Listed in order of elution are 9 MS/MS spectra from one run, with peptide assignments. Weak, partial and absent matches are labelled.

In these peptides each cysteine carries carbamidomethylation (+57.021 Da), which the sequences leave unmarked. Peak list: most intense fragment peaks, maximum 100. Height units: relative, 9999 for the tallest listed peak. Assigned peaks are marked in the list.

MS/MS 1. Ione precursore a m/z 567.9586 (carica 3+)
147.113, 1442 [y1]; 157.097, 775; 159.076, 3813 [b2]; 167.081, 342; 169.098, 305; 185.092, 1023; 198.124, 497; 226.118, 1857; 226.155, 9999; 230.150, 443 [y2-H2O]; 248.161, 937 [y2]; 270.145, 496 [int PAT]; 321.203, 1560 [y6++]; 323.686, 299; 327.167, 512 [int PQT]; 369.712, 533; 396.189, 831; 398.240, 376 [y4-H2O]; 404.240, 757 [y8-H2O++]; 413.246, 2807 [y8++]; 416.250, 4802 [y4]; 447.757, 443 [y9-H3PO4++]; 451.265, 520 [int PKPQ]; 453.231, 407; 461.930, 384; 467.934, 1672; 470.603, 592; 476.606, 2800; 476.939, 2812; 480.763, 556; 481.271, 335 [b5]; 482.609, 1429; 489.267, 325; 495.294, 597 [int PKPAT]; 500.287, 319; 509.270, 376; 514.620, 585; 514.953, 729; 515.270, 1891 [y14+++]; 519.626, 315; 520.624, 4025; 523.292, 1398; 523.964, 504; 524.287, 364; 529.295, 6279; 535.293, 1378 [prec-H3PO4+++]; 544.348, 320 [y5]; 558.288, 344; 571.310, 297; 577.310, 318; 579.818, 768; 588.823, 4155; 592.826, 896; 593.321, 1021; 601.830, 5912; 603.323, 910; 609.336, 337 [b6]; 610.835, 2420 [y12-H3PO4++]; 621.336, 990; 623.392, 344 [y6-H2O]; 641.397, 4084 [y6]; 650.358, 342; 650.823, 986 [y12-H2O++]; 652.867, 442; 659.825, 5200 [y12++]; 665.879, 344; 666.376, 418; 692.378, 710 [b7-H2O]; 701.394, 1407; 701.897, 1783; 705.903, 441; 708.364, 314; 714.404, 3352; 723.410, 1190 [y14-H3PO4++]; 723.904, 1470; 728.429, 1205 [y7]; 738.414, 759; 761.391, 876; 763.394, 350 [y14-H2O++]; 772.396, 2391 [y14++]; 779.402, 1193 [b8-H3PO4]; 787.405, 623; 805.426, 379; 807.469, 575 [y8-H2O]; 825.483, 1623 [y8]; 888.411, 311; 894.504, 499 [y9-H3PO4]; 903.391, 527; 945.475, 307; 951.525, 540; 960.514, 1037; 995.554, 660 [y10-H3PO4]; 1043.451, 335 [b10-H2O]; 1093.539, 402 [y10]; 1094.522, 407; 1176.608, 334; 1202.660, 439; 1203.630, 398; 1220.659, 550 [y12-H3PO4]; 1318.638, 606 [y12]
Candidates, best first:
* SAPKPQTS[Phospho]PSPKPATK, probability 0.98
PTMs: phosphorylation on S8; Precursor mass error: +2.4 ppm; Share of listed intensity explained: 39%; Neutral mass: 1700.854 Da; Specificity: one end was not made by the enzyme

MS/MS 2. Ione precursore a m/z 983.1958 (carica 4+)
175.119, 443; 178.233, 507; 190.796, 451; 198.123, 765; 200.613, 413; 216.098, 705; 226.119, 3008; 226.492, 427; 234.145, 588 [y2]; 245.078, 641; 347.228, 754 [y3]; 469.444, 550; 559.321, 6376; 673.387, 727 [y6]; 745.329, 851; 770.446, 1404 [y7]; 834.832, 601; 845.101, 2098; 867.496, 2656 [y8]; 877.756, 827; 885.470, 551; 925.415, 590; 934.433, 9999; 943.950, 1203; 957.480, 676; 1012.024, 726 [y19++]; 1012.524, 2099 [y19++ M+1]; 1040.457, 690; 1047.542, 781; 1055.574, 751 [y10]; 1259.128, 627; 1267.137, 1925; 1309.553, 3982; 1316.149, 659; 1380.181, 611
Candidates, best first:
* DGGGENTDEAQPQPQSQS[Phospho]PSSNKRPSNSTPPPTQLSK selected as M+1, probability 0.30
* DGGGENT[Phospho]DEAQPQPQSQSPSSNKRPSN[Deamidated]STPPPTQLSK, probability 0.10
* DGGGENT[Phospho]DEAQPQPQSQSPSSN[Deamidated]KRPSNSTPPPTQLSK, probability 0.05
* DGGGENTDEAQPQPQS[Phospho]QSPSSNKRPSNSTPPPTQLSK selected as M+1, probability 0.05
Neutral mass: 3928.754 Da (M+1 peak)

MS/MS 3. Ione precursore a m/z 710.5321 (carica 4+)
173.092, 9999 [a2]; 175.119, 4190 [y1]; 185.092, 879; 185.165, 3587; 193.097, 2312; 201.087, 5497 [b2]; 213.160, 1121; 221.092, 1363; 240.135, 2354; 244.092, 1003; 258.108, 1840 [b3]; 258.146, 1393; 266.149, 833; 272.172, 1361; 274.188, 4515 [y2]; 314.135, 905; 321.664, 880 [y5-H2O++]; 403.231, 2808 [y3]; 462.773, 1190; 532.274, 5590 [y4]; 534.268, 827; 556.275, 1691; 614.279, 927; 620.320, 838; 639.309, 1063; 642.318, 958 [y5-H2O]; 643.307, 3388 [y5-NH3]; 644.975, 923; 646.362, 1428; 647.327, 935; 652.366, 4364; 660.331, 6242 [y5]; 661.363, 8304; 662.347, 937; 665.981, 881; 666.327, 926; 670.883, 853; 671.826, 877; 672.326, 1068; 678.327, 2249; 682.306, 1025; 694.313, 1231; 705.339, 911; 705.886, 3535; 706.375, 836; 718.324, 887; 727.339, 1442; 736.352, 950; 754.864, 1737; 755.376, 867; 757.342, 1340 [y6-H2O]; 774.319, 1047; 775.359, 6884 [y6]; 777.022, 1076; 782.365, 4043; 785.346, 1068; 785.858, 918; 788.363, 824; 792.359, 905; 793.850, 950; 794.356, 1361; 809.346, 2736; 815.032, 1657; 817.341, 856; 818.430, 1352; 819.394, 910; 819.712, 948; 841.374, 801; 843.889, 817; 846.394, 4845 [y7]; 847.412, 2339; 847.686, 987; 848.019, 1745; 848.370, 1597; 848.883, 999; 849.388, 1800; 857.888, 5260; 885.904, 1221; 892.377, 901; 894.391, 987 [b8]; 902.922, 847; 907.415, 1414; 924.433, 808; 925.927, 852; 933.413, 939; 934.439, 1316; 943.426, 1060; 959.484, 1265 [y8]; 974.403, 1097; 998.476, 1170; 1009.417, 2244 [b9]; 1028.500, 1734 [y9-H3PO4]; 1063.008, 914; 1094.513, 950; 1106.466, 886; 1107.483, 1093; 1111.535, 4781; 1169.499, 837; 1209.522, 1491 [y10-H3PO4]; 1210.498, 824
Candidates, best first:
* AEGYEKTDDVS[Phospho]EKT[Phospho]S[Phospho]LADQEEVR, probability 0.95
PTMs: phosphorylation on S11, phosphorylation on T14 and phosphorylation on S15; Precursor mass error: +2.5 ppm; Share of listed intensity explained: 36%; Neutral mass: 2838.099 Da

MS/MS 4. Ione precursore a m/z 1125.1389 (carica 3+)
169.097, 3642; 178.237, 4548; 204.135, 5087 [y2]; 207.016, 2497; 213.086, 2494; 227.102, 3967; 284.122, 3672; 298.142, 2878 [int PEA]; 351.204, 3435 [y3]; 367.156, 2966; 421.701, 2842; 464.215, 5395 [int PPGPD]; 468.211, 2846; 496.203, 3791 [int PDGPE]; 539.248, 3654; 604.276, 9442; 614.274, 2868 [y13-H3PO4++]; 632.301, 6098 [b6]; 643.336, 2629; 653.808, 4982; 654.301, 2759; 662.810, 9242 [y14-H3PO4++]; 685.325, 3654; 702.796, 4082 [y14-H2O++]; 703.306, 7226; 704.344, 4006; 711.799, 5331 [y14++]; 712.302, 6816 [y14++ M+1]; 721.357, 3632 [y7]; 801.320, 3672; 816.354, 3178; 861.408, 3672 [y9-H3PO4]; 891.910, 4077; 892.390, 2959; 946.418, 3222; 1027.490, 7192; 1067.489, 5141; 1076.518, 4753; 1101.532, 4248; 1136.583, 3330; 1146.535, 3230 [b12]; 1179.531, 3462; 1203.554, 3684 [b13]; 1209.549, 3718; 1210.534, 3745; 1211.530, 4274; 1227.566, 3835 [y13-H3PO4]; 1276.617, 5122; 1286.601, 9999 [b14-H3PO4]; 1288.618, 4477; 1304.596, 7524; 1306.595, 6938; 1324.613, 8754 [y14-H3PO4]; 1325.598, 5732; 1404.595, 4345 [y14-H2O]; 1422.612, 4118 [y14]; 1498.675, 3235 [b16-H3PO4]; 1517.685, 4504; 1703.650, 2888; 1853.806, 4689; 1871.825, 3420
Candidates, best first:
* SSTEARPGTSTAGT[Phospho]PDGPEAPPGPDAS[Phospho]PDASFGK selected as M+1, probability 0.80
* SSTEARPGTSTAGT[Phospho]PDGPEAPPGPDASPDAS[Phospho]FGK selected as M+1, probability 0.05
Too few site-determining ions to place the modification firmly.
Neutral mass: 3372.395 Da (M+1 peak)

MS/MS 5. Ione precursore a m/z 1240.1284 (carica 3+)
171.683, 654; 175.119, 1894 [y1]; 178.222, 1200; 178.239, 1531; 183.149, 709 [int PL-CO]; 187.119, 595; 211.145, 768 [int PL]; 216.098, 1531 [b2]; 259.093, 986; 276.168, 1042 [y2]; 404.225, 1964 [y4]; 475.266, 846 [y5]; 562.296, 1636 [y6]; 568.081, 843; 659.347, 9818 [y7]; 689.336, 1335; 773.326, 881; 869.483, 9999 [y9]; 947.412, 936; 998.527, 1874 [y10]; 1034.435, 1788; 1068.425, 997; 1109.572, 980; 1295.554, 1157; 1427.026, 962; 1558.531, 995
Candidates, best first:
* SQS[Phospho]ELDDQHDYDS[Phospho]VAS[Phospho]DEDTDQEPLPSAGATR, probability 0.15
* SQS[Phospho]ELDDQHDYDS[Phospho]VASDEDT[Phospho]DQEPLPSAGATR, probability 0.10
* SQS[Phospho]ELDDQHDYDSVAS[Phospho]DEDT[Phospho]DQEPLPSAGATR, probability 0.10
* SQS[Phospho]ELDDQHDY[Phospho]DSVAS[Phospho]DEDTDQEPLPSAGATR, probability 0.10
Too few site-determining ions to place the modification firmly.
Neutral mass: 3717.363 Da

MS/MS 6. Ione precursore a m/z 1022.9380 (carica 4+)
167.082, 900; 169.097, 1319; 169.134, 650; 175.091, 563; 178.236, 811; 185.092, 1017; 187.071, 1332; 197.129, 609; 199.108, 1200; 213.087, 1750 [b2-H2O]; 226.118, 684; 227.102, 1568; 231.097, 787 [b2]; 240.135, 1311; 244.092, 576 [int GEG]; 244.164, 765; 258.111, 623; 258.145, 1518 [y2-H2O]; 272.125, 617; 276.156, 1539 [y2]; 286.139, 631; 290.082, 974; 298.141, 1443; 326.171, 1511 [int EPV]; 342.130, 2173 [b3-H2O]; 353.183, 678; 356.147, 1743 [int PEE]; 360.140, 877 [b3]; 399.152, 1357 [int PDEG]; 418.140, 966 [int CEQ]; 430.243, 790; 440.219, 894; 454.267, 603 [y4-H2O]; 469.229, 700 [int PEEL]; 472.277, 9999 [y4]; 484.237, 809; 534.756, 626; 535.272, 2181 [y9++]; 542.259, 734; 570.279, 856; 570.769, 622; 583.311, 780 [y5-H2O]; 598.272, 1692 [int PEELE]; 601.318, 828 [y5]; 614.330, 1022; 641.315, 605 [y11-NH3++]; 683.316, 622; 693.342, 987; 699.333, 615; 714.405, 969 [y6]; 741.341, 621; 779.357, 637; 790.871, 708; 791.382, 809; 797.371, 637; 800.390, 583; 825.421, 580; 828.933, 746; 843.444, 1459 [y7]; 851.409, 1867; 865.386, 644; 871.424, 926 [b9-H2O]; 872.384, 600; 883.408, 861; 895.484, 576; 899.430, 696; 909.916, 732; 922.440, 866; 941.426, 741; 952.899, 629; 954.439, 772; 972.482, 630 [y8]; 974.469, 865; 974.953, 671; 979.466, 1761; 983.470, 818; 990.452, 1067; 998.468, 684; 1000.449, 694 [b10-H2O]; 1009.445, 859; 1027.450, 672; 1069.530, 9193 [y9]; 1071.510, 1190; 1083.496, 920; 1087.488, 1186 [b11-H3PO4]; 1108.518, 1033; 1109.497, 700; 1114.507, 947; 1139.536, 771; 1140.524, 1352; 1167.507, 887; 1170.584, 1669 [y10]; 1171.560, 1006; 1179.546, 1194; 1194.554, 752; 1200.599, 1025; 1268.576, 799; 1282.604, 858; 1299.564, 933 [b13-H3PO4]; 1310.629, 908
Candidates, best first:
* ETEVSKGSAES[Phospho]PDEGITTTEGEGECEQTPEELEPVEK selected as M+1, probability 0.50
* ETEVSKGS[Phospho]AESPDEGITTTEGEGECEQTPEELEPVEK selected as M+1, probability 0.15
* ETEVS[Phospho]KGSAESPDEGITTTEGEGECEQTPEELEPVEK selected as M+1, probability 0.10
* ETEVSKGSAESPDEGITTT[Phospho]EGEGECEQTPEELEPVEK selected as M+1, probability 0.05
Too few site-determining ions to place the modification firmly.
Neutral mass: 4087.723 Da (M+1 peak)

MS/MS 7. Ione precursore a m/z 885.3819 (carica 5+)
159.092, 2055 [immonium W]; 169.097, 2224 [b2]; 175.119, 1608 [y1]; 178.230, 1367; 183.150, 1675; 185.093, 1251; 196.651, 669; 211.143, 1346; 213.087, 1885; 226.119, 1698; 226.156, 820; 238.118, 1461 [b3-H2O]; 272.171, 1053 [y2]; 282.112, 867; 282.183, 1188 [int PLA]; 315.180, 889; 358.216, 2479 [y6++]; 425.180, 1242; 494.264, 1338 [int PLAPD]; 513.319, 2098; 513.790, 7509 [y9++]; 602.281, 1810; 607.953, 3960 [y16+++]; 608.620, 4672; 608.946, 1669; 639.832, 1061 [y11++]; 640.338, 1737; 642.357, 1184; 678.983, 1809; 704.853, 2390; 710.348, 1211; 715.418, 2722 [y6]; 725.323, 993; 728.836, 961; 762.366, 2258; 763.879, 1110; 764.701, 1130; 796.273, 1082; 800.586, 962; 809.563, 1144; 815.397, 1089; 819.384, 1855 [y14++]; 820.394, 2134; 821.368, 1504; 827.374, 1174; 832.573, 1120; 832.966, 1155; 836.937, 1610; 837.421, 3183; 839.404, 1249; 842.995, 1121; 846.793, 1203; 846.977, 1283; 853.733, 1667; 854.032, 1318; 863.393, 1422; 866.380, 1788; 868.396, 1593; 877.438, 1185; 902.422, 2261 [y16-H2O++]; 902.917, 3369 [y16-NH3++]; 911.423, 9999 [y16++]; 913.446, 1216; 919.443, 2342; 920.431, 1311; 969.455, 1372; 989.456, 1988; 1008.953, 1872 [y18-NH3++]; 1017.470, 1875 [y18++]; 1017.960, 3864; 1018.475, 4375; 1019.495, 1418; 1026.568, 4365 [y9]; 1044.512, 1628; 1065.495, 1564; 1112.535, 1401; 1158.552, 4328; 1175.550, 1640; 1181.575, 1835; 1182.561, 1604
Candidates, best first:
* APSDDGS[Phospho]LKSS[Phospho]S[Phospho]PTSHWKPLAPDPSDDEHDPVDSISRPR, probability 0.10
* APSDDGS[Phospho]LKS[Phospho]SS[Phospho]PTSHWKPLAPDPSDDEHDPVDSISRPR, probability 0.10
* APS[Phospho]DDGSLKS[Phospho]SS[Phospho]PTSHWKPLAPDPSDDEHDPVDSISRPR, probability 0.05
* APS[Phospho]DDGSLKSS[Phospho]S[Phospho]PTSHWKPLAPDPSDDEHDPVDSISRPR, probability 0.05
Too few site-determining ions to place the modification firmly.
Neutral mass: 4421.873 Da

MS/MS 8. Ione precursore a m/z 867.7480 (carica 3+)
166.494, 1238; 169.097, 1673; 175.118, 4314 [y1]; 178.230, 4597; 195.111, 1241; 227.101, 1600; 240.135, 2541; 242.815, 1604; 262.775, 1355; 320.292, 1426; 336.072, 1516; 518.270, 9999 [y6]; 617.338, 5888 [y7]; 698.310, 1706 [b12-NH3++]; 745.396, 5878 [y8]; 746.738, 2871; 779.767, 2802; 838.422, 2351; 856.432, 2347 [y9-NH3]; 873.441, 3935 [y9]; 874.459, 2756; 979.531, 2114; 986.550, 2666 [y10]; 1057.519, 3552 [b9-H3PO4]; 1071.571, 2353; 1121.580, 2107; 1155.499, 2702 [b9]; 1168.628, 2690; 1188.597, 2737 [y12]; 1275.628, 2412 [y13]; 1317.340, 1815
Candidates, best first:
* TCFS[Phospho]PNRVIGLSSDLQQVGGASAR selected as M+1, probability 0.80
* T[Phospho]CFSPNRVIGLSSDLQQVGGASAR selected as M+1, probability 0.10
Too few site-determining ions to place the modification firmly.
Neutral mass: 2600.222 Da (M+1 peak)

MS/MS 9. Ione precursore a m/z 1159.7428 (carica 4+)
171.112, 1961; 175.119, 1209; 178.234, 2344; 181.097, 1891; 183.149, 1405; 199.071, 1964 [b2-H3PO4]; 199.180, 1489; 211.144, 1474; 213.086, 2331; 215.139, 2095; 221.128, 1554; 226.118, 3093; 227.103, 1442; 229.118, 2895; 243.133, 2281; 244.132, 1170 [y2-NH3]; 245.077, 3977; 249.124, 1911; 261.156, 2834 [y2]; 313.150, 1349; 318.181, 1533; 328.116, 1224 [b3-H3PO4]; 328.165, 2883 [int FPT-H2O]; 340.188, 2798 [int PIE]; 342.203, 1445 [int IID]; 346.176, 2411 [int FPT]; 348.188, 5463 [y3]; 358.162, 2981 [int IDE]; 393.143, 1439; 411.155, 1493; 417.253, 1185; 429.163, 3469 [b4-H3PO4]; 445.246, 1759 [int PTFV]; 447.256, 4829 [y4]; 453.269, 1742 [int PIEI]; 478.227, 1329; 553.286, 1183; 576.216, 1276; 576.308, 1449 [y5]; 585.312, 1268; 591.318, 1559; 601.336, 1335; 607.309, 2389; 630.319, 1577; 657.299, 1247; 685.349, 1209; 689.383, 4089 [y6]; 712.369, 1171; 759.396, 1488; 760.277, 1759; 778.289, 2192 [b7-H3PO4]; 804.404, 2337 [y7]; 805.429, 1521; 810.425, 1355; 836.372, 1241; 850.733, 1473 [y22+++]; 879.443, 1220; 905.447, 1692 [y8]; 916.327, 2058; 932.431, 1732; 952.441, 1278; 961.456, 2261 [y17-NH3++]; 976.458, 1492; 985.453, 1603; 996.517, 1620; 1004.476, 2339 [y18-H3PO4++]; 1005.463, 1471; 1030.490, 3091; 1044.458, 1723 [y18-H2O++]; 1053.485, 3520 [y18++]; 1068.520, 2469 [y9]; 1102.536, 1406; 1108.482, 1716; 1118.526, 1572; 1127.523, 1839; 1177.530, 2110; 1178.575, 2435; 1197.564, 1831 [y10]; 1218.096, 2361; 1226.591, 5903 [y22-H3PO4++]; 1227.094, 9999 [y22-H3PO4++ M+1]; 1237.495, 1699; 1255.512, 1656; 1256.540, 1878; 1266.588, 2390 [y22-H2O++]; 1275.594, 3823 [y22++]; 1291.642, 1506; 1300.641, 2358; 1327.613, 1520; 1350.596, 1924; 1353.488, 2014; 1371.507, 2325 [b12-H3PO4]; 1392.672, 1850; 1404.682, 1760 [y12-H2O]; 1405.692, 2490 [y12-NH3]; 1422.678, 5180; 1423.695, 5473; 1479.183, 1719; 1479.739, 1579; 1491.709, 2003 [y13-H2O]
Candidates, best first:
* ES[Phospho]ETFSDSS[Phospho]PIEIIDEFPTFVS[Phospho]AKDDSPKEYTDLEVSNK, probability 0.55
* ESET[Phospho]FSDSS[Phospho]PIEIIDEFPTFVS[Phospho]AKDDSPKEYTDLEVSNK, probability 0.15
* ES[Phospho]ETFSDS[Phospho]SPIEIIDEFPTFVS[Phospho]AKDDSPKEYTDLEVSNK, probability 0.10
Too few site-determining ions to place the modification firmly.
Neutral mass: 4634.942 Da

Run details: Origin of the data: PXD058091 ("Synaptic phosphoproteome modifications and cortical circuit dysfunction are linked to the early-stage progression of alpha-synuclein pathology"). Sample organism: Mus musculus. Enzyme: trypsin. These are HCD spectra acquired on Orbitrap Fusion Lumos.